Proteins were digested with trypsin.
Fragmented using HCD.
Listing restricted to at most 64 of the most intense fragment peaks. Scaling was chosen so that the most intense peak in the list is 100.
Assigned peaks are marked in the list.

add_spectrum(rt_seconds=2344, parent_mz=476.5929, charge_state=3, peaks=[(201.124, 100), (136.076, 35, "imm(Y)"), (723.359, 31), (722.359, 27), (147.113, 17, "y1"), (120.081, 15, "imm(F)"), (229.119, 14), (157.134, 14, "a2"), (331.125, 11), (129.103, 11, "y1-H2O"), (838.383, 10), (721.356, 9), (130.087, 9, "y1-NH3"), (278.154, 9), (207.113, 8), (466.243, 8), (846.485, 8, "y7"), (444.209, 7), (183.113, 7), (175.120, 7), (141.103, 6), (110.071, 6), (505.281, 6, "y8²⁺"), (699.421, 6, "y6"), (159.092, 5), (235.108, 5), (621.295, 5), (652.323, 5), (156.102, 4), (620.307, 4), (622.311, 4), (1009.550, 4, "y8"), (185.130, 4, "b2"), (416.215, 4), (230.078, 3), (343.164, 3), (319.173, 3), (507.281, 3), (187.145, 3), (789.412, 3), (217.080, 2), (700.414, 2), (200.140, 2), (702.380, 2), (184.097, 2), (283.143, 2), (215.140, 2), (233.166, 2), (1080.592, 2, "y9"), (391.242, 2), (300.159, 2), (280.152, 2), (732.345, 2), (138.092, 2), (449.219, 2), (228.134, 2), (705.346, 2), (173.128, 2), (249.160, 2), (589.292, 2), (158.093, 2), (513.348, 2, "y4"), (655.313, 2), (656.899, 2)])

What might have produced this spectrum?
{"ALYAYFADRPLK": "99%"}

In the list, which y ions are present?
y1, y4, y6, y7, y8 and y9.

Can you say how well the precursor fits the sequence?
theoretical_mz=476.5942; error=-2.8 ppm.

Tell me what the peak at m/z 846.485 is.
It is y7 at m/z 846.485: the last 7 residues (FADRPLK), charge 1+.